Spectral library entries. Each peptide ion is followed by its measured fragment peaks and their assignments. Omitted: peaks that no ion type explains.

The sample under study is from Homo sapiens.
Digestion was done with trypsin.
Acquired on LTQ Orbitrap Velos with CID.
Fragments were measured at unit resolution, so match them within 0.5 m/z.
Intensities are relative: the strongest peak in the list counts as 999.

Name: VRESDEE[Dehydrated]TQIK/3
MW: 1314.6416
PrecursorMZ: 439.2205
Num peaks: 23
147.00 114 y1
256.20 181 b2
260.14 189 y2
294.19 346 b5^2+
349.82 102 b6-18^2+
358.69 199 b6^2+
365.23 175 y6^2+
371.21 135 y3-17
385.19 107 b3
472.25 318 b4
473.30 98 b4 iso1
489.38 238 y4
519.91 235 b9-18^2+
528.84 222 b9^2+
569.29 114 b5-18
585.25 173 b10^2+
587.27 999 b5
588.37 107 b5 iso1
600.25 941 y5
601.32 156 y5 iso1
608.98 251 y10^2+
716.29 127 b6
729.41 291 y6
Conf.: 85%